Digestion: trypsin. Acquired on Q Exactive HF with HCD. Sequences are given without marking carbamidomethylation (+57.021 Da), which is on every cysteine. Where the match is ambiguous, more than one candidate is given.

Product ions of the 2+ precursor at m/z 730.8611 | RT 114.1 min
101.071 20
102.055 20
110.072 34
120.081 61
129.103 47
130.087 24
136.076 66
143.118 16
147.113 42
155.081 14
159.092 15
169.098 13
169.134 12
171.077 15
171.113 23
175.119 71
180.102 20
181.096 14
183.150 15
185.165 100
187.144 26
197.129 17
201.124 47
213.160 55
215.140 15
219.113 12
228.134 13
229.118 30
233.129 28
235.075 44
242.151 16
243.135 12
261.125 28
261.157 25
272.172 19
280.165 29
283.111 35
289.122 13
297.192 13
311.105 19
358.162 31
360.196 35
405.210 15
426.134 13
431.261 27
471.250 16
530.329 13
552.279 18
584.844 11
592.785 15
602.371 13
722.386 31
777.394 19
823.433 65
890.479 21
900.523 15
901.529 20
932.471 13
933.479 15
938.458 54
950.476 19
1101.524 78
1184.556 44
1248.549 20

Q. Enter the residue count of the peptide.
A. It contains 12 residues.

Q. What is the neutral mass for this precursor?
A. By the relation M = (m/z − 1.00728) × 2, M is 1459.708 Da.

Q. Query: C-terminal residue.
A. The residue is arginine (R).

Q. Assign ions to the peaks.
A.
a2: 185.165
y9: 1101.524
y1: 175.119
Imm-Y: 136.076
y7: 823.433
Imm-F: 120.081
b2: 213.160
y8: 938.458
y10-CH4SO: 1184.556
b3: 360.196
y6: 722.386
y10: 1248.549
Imm-E: 102.055
y4: 552.279
y3: 405.210
M[Oxidation]YD internal: 426.134

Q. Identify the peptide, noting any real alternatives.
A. VIM[Oxidation]YDTGLFTER
Match confidence: 0.99